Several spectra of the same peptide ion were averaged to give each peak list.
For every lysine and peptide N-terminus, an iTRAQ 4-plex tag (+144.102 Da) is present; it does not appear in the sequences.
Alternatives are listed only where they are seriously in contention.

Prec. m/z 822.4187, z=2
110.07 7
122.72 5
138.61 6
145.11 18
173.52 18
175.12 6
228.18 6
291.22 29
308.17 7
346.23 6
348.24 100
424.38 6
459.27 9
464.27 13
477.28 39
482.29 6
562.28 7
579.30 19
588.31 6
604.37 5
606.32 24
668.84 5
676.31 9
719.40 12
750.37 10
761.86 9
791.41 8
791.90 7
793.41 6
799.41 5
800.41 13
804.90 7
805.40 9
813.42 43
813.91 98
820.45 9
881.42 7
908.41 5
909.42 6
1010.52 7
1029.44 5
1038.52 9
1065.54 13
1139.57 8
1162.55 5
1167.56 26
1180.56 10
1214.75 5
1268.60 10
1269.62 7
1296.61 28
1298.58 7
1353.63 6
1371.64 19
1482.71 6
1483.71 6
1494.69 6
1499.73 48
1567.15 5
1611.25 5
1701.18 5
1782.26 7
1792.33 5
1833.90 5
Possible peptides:
1. YRDNMTIEEGK	99%
Elemental formula: C64[13C]6H114N18[15N]2O23S
Explained intensity: 67%
Order not fixed by the main ion series: N4-M5
Explained peaks:
mz,ion
291.22,y_1 +K
348.24,y_2 +G
477.28,y_3 +E
606.32,y_4 +E
719.40,y_5 +I
820.45,y_6 +T
1065.54,y_8 +NM
1180.56,y_9 +D
668.84,y_10++ +R
308.17,b_1 +Y
464.27,b_2 +R
579.30,b_3 +D
1038.52,b_7
1167.56,b_8 +E
1296.61,b_9 +E
1353.63,b_10 +G
459.27,y_3-H2O
588.31,y_4-H2O
1162.55,y_9-H2O
562.28,b_3-NH3
676.31,b_4-NH3
908.41,b_6-NH3
1010.52,a_7
1139.57,a_8
1268.60,a_9
813.42,p-H2O++
813.91,p-NH3++
145.11,intact tag
909.42,b_6-NH3 isotope
1269.62,a_9 isotope

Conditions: The sample was prepared from Plasmodium falciparum. The data were collected using HCD fragmentation.